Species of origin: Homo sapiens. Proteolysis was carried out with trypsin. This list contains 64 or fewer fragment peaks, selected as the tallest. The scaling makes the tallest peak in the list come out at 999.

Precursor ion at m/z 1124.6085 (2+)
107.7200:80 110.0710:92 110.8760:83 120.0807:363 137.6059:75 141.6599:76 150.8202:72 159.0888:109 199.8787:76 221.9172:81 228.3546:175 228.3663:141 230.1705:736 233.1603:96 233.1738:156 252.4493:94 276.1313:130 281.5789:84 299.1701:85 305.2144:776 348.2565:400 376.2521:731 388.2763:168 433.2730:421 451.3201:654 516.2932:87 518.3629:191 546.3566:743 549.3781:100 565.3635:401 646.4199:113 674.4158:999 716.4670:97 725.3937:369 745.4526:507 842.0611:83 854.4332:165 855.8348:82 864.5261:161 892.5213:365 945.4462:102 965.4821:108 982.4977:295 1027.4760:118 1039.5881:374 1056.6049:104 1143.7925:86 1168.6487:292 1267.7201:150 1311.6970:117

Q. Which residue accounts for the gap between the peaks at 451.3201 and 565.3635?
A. Peak-to-peak difference 114.0434; matches asparagine (N), residue mass 114.0429.

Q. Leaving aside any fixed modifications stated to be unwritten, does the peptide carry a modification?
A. Yes, the peptide is modified: a TMTpro tag on the N-terminus, carbamidomethylation on C12 and a TMTpro tag on K14.

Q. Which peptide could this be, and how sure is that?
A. (tmtpro)-AGLQAFFQVQEC(cam)NK(tmtpro) - 0.99

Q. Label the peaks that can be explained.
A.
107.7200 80 unknown
110.0710 92 unknown
110.8760 83 unknown
120.0807 363 imm(F)
137.6059 75 unknown
141.6599 76 unknown
150.8202 72 unknown
159.0888 109 unknown
199.8787 76 unknown
221.9172 81 unknown
228.3546 175 unknown
228.3663 141 unknown
230.1705 736 unknown
233.1603 96 unknown
233.1738 156 unknown
252.4493 94 unknown
276.1313 130 unknown
281.5789 84 unknown
299.1701 85 internal GLQ
305.2144 776 intact tag
348.2565 400 a1
376.2521 731 b1
388.2763 168 unknown
433.2730 421 b2
451.3201 654 y1
516.2932 87 unknown
518.3629 191 a3
546.3566 743 b3
549.3781 100 unknown
565.3635 401 y2
646.4199 113 a4
674.4158 999 b4
716.4670 97 unknown
725.3937 369 y3
745.4526 507 b5
842.0611 83 unknown
854.4332 165 y4
855.8348 82 unknown
864.5261 161 a6
892.5213 365 b6
945.4462 102 unknown
965.4821 108 unknown
982.4977 295 y5
1027.4760 118 unknown
1039.5881 374 b7
1056.6049 104 unknown
1143.7925 86 unknown
1168.6487 292 unknown
1267.7201 150 unknown
1311.6970 117 unknown

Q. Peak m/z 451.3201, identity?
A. mz=451.3201; ion=y1; description=the last residue (K), charge 1+